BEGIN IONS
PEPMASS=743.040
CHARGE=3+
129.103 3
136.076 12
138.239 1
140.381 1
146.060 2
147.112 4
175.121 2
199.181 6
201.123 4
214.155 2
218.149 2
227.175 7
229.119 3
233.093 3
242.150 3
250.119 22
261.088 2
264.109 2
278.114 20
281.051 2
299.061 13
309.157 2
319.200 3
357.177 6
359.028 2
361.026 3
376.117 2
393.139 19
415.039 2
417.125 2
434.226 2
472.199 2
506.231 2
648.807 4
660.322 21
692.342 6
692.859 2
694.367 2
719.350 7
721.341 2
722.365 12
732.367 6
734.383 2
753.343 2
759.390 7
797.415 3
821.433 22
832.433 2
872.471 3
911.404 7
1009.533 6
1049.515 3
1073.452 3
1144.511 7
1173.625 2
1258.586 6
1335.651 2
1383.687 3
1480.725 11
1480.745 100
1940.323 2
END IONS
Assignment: NYDLQLPPNYHIVPEDTAK (prob. 99%)
Modified residues: none
Formula: C101H151N25O32
Explained intensity: 67%
Cleavages seen: 14 of 18
Precursor neutral mass: 2226.098 Da
Order not fixed by the main ion series: N1-Y2, P8-Y10, P14-E15
Fragment matches:
129.103,y1-H2O
136.076,imm. Y
147.112,y1
201.123,y2-NH3
214.155,int LQ-CO
218.149,y2
229.119,int DL
242.150,int LQ
250.119,a2
261.088,b2-NH3
278.114,b2
309.157,int PPN
319.200,y3
357.177,int DLQ
376.117,b3-NH3
393.139,b3
434.226,y4
506.231,b4
660.322,y6
692.342,y12^2+
722.365,int PPNYHI
732.367,y13-NH3^2+
759.390,y7
797.415,y14^2+
872.471,y8
1009.533,y9
1383.687,y12
1480.745,y13

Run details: The study covers Spodoptera frugiperda and Trichoplusia ni. Sample details: strain: High Five; material: cells; extract: tryptic peptides, high pH reversed-phase prefractionated; method: MaxQuant Andromeda peak list, HCD FTMS. Protein cleavage by trypsin. Note that fragments of known charge are reported as if singly charged.